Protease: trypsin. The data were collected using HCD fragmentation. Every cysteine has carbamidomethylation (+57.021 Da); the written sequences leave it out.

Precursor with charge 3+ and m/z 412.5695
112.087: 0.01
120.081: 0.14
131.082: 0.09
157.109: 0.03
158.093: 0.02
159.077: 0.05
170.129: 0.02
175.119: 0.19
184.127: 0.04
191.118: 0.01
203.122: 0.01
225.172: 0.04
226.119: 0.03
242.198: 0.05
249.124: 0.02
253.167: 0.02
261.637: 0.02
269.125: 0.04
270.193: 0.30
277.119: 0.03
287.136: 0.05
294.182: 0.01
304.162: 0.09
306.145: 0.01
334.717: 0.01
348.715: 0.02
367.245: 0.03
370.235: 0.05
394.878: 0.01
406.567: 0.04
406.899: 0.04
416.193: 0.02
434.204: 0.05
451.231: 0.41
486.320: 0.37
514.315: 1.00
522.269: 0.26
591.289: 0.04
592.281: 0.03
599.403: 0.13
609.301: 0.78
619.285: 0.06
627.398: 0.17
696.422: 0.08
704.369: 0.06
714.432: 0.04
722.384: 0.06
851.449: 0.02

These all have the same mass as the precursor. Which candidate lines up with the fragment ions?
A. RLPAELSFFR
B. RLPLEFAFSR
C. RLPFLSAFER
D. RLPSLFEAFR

Option C. Match counts for b and y ions: 4 for A, 4 for B, 14 for C and 7 for D.

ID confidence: confident
Annotated peaks: 112.087 (Imm-R-NH3) | 120.081 (Imm-F) | 131.082 (int. SA-CO) | 157.109 (y1-H2O) | 158.093 (y1-NH3) | 159.077 (int. SA) | 175.119 (y1) | 184.127 (b3^2) | 226.119 (y3^2) | 242.198 (a2) | 249.124 (int. FE-CO) | 253.167 (b2-NH3) | 261.637 (y4^2) | 270.193 (b2) | 277.119 (int. FE) | 287.136 (y2-NH3) | 304.162 (y2) | 306.145 (int. SAF) | 348.715 (b6-H2O^2) | 367.245 (b3) | 406.567 (precursor-H2O^3) | 406.899 (precursor-H2O^3+i) | 434.204 (y3-NH3) | 451.231 (y3) | 486.320 (a4) | 514.315 (b4) | 522.269 (y4) | 591.289 (y5-H2O) | 599.403 (a5) | 609.301 (y5) | 627.398 (b5) | 696.422 (b6-H2O) | 704.369 (y6-H2O) | 714.432 (b6) | 722.384 (y6) | 851.449 (y7-H2O)